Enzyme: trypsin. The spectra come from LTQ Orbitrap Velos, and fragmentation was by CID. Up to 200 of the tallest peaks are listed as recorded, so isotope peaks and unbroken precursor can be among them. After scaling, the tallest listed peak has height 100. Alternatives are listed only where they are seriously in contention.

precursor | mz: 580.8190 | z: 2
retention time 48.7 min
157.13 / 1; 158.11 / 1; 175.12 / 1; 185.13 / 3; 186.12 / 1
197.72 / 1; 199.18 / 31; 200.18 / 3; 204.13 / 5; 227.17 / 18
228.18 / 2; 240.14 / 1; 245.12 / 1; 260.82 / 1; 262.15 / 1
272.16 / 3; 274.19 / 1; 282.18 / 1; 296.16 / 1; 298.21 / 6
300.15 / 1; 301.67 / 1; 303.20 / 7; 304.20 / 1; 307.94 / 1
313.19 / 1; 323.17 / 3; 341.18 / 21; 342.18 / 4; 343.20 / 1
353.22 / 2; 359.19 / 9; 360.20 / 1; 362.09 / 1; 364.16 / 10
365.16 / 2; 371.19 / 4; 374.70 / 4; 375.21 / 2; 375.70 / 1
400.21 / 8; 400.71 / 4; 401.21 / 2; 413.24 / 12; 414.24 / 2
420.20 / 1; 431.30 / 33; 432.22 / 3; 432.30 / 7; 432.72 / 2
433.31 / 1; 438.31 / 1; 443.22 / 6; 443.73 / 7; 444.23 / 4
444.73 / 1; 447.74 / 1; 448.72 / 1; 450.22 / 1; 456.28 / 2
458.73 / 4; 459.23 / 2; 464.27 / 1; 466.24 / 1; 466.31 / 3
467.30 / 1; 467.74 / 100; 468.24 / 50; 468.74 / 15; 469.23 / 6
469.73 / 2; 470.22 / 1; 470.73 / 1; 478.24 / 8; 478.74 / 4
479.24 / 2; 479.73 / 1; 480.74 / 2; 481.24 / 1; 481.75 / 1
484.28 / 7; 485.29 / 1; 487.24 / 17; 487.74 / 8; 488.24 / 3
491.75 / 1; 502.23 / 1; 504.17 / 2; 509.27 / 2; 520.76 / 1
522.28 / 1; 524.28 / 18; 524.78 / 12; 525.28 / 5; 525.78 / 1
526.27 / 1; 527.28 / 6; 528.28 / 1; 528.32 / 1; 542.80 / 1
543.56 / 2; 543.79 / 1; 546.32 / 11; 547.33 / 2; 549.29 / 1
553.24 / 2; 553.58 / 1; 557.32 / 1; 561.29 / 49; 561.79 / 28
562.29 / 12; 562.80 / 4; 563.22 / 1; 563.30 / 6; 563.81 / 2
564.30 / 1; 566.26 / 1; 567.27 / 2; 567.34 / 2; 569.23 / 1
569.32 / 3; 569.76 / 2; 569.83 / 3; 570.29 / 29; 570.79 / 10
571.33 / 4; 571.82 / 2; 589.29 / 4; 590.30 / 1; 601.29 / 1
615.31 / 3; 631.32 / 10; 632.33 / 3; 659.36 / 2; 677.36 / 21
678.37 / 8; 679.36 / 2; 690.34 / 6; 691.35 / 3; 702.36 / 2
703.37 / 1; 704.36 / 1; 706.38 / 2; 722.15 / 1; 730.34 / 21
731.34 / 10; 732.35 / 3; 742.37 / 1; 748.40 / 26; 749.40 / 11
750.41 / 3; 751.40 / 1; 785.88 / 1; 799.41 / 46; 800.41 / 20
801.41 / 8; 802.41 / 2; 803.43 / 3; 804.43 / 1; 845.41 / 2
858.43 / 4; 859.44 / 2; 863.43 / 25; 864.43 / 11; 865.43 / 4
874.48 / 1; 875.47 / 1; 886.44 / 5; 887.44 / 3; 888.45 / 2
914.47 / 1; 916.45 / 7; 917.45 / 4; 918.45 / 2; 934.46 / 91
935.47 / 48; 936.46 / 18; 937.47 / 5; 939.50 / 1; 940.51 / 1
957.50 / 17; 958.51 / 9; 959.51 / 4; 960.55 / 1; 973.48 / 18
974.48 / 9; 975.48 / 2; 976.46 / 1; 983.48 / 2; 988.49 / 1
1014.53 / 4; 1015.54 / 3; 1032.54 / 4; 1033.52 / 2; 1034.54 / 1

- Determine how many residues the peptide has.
  11 amino acid residues.

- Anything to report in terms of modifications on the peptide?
  Negative.

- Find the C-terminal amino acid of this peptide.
  That is lysine (K).

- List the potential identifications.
  LIADAMDKVGK (confidence 99%)

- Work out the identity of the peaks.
  * 204.13 = y2
* 303.20 = y3
* 431.30 = y4
* 546.32 = y5
* 677.36 = y6
* 748.40 = y7
* 374.70 = y7^2
* 863.43 = y8
* 432.22 = y8^2
* 934.46 = y9
* 467.74 = y9^2
* 524.28 = y10^2
* 227.17 = b2
* 298.21 = b3
* 413.24 = b4
* 484.28 = b5
* 615.31 = b6
* 730.34 = b7
* 858.43 = b8
* 957.50 = b9
* 1014.53 = b10
* 186.12 = y2-18
* 659.36 = y6-18
* 845.41 = y8-18
* 916.45 = y9-18
* 458.73 = y9-18^2
* 939.50 = b9-18
* 199.18 = a2
* 456.28 = a5
* 571.82 = precursor-18^2
* 157.13 = internal IA-28
* 185.13 = internal IA
* 300.15 = internal IAD
* 343.20 = internal DKV
* 371.19 = internal IADA
* 200.18 = a2+i
* 228.18 = b2+i
* 304.20 = y3+i
* 375.21 = y7^2+i
* 414.24 = b4+i
* 432.30 = y4+i
* 432.72 = y8^2+i
* 433.31 = y4+2i
* 468.24 = y9^2+i
* 468.74 = y9^2+2i
* 469.23 = y9^2+3i
* 524.78 = y10^2+i
* 525.28 = y10^2+2i
* 525.78 = y10^2+3i
* 547.33 = y5+i
* 678.37 = y6+i
* 679.36 = y6+2i
* 731.34 = b7+i
* 732.35 = b7+2i
* 749.40 = y7+i
* 750.41 = y7+2i
* 859.44 = b8+i
* 864.43 = y8+i
* 865.43 = y8+2i
* 917.45 = y9-18+i
* 918.45 = y9-18+2i
* 935.47 = y9+i
* 936.46 = y9+2i
* 937.47 = y9+3i
* 958.51 = b9+i
* 959.51 = b9+2i
* 1015.54 = b10+i